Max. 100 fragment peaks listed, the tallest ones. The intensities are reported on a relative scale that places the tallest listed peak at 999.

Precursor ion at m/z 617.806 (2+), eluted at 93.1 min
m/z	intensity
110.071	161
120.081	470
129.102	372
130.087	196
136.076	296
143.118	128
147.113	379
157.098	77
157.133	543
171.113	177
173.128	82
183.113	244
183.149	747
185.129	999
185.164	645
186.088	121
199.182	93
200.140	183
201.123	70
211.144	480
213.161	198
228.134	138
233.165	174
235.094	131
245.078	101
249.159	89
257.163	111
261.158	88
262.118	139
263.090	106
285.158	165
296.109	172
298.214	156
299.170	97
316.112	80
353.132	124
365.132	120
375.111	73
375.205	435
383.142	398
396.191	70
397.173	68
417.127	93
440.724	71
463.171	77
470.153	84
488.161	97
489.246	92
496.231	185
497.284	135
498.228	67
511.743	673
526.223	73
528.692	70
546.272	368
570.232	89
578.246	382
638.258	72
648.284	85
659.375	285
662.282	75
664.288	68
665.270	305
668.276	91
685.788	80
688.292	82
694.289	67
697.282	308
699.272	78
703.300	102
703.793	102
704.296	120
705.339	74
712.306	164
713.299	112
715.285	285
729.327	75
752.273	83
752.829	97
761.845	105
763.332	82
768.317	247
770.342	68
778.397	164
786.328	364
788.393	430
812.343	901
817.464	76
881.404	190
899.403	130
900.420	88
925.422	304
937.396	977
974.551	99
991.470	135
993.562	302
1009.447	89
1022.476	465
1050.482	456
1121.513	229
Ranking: {"LALC(mmts)ELGNPMK": "secure"}
PTMs: methylthio (MMTS) blocking on C4
Molecular formula: C52H91N13O15S3
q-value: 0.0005
Neutral mass: 1233.597 Da
Fragment ions:
y1-H2O+	129.102
y1-NH3+	130.087
y1+	147.113
a2+	157.133
b2+	185.129
int LGN	285.158
b3+	298.214
y3+	375.205
int ALC(mmts)E	463.171
y4+	489.246
y5+	546.272
y7+	788.393
y8+	937.396
y9+	1050.482
y10+	1121.513

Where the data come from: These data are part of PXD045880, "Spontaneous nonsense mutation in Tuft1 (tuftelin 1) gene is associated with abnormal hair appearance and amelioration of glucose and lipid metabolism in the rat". organism=Rattus norvegicus. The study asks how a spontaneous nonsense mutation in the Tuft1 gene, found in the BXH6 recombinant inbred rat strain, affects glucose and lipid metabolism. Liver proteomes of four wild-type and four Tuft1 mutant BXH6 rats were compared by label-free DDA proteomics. Recorded for this sample: strain: BXH6 recombinant inbred; material: liver; genotype: wild type. The digestion used trypsin. Tandem mass spectra were obtained on Orbitrap Exploris 480 by means of HCD fragmentation.